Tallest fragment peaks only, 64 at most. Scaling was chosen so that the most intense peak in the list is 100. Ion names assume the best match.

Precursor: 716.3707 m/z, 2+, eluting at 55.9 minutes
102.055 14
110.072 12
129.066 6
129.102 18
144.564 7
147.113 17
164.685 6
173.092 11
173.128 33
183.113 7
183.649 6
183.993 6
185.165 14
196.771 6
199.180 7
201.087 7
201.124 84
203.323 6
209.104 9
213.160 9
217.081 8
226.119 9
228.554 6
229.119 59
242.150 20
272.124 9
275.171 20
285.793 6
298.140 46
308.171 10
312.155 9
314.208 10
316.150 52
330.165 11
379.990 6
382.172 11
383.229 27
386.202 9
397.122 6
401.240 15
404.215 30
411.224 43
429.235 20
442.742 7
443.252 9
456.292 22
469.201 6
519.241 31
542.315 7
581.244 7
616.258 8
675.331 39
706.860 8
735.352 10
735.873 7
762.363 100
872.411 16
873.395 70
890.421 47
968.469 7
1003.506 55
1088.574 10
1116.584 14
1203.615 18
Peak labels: 147.11 is y1, 275.17 is y3, 404.22 is y4, 519.24 is y5, 675.33 is y7, 762.36 is y8, 890.42 is y9, 1003.51 is y10, 1116.58 is y11, 1203.62 is y12, 229.12 is b2, 316.15 is b3, 429.24 is b4, 542.32 is b5, 129.10 is y1-H2O, 386.20 is y4-H2O, 872.41 is y9-H2O, 873.40 is y9-NH3, 298.14 is b3-H2O, 411.22 is b4-H2O, 201.12 is a2, 401.24 is a4, 129.07 is int GA, 217.08 is int ES, 242.15 is int IQ, 272.12 is int GVD, 312.16 is int ESL-H2O, 314.21 is int SLI, 330.17 is int ESL, 443.25 is int ESLI, 102.06 is E immonium
Top hit: VESLIQSGVDEGAK
Probability: 99%
Modifications: none; Molecular formula: C60H102N16O24; Mass error: +1.1 ppm; Matched intensity: 74%; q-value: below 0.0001; From protein: Methylmalonate-semialdehyde/malonate-semialdehyde dehydrogenase [acylating], mitochondrial (LOC127367833, A0A8C4D911); Protein positions: 368-381; Order not shown by the fragments: V1-E2, G8-V9, G12-A13

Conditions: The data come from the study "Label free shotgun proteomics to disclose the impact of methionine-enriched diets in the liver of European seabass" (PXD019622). Sample origin: Dicentrarchus labrax. Experimental condition: material: liver; time: 85 days of feeding. Proteins were subjected to digestion with trypsin. Recorded on Q Exactive.